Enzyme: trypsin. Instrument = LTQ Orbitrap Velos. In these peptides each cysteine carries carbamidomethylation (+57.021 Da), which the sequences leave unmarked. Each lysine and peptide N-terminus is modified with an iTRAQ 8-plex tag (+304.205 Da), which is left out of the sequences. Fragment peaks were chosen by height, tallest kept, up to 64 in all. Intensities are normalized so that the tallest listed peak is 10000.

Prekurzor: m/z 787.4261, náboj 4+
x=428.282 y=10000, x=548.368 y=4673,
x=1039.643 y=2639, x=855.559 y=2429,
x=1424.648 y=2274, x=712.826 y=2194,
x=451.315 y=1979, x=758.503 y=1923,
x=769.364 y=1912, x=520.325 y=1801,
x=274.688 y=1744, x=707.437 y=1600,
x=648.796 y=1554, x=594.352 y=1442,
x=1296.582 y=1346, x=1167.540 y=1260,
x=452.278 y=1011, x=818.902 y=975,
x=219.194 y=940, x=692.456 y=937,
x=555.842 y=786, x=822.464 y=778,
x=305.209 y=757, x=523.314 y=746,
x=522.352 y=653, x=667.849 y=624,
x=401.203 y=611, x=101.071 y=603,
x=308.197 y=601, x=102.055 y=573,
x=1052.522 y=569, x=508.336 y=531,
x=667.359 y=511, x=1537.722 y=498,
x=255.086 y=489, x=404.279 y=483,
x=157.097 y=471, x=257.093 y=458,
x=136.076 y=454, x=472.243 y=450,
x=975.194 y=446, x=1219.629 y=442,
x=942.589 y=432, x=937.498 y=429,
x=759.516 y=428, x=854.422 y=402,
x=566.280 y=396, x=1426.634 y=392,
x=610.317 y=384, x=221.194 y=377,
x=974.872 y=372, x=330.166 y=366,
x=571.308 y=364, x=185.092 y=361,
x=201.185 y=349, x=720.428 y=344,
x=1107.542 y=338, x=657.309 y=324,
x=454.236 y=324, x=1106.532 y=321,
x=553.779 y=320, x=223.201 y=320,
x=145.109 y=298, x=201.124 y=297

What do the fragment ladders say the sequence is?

The neutral mass calculated from the precursor m/z 787.4261 and charge 4+ is 3145.675 Da.

The y ladder begins at 19.018 (water plus a proton) and is read from the C-terminus:
y1 451.315: +432.297 = K(+304.21)
y2 548.368: +97.053 = P
y4 758.503: +210.135 = a mass that would fit L/I + P
y5 855.559: +97.056 = P
y6 942.589: +87.030 = S
y7 1039.643: +97.054 = P
How far from the last y ion to MH+? 2107.04 = a gap, left open

We read the b series from the N-terminus, starting from a proton (1.007):
b1 452.278: +451.271 = F with the terminal +304.21
b2 523.314: +71.036 = A
b3 594.352: +71.038 = A
b4 707.437: +113.085 = L/I
b5 822.464: +115.027 = D
b6 937.498: +115.034 = D
b7 1052.522: +115.024 = D
b8 1167.540: +115.018 = D
b9 1296.582: +129.042 = E
b10 1424.648: +128.066 = Q
b11 1537.722: +113.074 = L/I

Between the cleavages of b 1537.722 and y 1039.643, by the precursor mass: 570.32 = a gap, left open

Together the steps give FAALDDDDEQL[570.32]PSP[210.135]PK, with each open stretch written as its mass. L stands for leucine or isoleucine, which have the same mass.

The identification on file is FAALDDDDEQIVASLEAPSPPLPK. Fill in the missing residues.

Gap 570.32 -> VASLEA (570.301)
Gap 210.135 -> PL (210.137)
Calculated mass 3145.664 Da; observed 3145.675 Da.

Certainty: 0.99
Annotated peaks:
451.315  y1+
548.368  y2+
274.688  y2++
758.503  y4+
855.559  y5+
428.282  y5++
942.589  y6+
1039.643  y7+
520.325  y7++
555.842  y8++
720.428  y11++
452.278  b1+
523.314  b2+
594.352  b3+
707.437  b4+
822.464  b5+
937.498  b6+
1052.522  b7+
1167.540  b8+
1296.582  b9+
1424.648  b10+
1537.722  b11+
157.097  int(PS-CO)
185.092  int(PS)
201.124  int(SL)
308.197  int(PPL)
330.166  int(SLE)
401.203  int(ASLE)
101.071  immonium Q
102.055  immonium E
305.209  whole tag